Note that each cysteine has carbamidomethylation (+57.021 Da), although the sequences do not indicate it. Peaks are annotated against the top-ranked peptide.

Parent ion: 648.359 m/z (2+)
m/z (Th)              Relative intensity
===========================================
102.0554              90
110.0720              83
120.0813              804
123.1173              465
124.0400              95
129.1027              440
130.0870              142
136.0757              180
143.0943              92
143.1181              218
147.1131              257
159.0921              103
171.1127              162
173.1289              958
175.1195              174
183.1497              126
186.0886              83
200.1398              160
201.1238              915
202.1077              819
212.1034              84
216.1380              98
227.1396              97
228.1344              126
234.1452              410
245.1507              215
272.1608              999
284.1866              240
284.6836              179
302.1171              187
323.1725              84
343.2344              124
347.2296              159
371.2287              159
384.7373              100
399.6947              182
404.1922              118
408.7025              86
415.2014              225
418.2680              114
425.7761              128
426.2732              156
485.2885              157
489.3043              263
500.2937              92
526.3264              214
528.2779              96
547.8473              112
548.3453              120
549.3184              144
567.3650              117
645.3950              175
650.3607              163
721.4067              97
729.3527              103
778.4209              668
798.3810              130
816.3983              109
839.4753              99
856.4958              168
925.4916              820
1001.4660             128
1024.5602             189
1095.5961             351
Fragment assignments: 175.12 -> y(1), 549.32 -> y(5), 650.36 -> y(6), 721.41 -> y(7), 778.42 -> y(8), 925.49 -> y(9), 1024.56 -> y(10), 1095.60 -> y(11), 201.12 -> b(2), 272.16 -> b(3), 371.23 -> b(4), 173.13 -> a(2), 343.23 -> a(4), 143.12 -> int. VA-CO, 171.11 -> int. VA, 120.08 -> immonium F
Interpretation: TVAVFGATGFLGR (0.99)
PTMs: none; Molecular formula: C60H94N16O16; Theoretical neutral mass: 1294.7034 Da; Explained intensity: 46%; Backbone bonds with an ion: 8 of 12; Species: Ectocarpus siliculosus; Observed mass: 1294.703 Da; Order taken from the database: T1-V2, G9-G12

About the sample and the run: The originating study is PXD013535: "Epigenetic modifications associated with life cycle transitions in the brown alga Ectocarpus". The sample comes from Ectocarpus siliculosus. Cleavage enzyme: trypsin. The instrument was Q Exactive HF-X, and the fragmentation method was HCD.